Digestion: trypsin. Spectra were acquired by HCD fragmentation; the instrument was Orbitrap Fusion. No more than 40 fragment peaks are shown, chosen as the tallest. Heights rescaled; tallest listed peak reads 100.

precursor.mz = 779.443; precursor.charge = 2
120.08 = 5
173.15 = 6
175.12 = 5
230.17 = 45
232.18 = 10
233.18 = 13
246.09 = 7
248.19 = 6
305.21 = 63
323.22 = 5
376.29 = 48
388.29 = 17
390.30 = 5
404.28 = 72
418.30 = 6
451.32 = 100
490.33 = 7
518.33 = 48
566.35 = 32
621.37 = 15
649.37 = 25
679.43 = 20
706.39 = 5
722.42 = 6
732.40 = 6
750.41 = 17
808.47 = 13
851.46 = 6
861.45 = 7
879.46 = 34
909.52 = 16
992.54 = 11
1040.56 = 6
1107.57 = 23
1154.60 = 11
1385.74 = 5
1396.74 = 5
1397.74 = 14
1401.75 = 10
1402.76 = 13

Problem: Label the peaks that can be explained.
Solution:
y(1)	451.32
b(1)	404.28
tag ion	305.21
a(1)	376.29
b(2)	518.33
b(5)	879.46
y(2)	566.35
b(3)	649.37
b(7)	1107.57
y(3)	679.43
b(4)	750.41
y(5)	909.52
a(3)	621.37
y(4)	808.47
y(7)	1154.60
b(6)	992.54
a(2)	490.33
b(5)-H2O	861.45
int(NM)	246.09
y(6)	1040.56
b(4)-H2O	732.40
a(5)	851.46
a(4)	722.42

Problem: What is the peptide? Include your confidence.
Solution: (+304.21)-VNMTELDK(+304.21) - 0.99